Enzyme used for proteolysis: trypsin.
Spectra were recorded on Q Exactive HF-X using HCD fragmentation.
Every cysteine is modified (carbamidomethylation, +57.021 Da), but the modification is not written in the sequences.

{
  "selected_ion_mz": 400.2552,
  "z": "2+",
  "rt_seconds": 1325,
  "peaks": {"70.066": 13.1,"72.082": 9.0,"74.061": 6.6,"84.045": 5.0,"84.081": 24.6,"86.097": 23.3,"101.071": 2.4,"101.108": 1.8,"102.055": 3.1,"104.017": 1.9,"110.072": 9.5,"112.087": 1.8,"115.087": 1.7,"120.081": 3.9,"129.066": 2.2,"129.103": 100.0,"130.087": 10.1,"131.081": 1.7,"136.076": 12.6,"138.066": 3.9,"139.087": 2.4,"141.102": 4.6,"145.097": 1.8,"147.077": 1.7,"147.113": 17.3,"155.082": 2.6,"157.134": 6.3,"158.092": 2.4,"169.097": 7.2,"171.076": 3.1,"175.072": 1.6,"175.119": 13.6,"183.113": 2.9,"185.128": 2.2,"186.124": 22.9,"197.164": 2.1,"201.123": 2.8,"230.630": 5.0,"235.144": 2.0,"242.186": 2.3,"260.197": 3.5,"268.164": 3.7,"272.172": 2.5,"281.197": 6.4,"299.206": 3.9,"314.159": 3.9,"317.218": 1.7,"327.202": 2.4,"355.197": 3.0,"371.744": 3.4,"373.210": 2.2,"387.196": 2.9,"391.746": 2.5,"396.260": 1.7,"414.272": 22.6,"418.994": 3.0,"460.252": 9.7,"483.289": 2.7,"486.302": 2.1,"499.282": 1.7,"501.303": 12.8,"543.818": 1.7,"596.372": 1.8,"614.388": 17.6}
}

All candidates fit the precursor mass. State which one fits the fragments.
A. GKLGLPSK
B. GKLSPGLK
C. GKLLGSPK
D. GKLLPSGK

Choose B, GKLSPGLK. How many b and y ions match? 7 for A, 11 for B, 7 for C and 8 for D.

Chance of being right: 99%
Peak labels:
129.103 y1-H2O
84.081 immonium K-NH3
86.097 immonium L/I
186.124 b2
414.272 y4
614.388 y6
147.113 y1
70.066 immonium P
501.303 y5
130.087 y1-NH3
169.097 b2-NH3
281.197 b3-H2O
299.206 b3
268.164 internal-PGL
260.197 y2
371.744 y7++
355.197 internal-LSPG
483.289 b5
391.746 precursor-NH3++
327.202 b7++
242.186 y2-H2O
596.372 y6-H2O
101.108 immonium K
317.218 y3
396.260 y4-H2O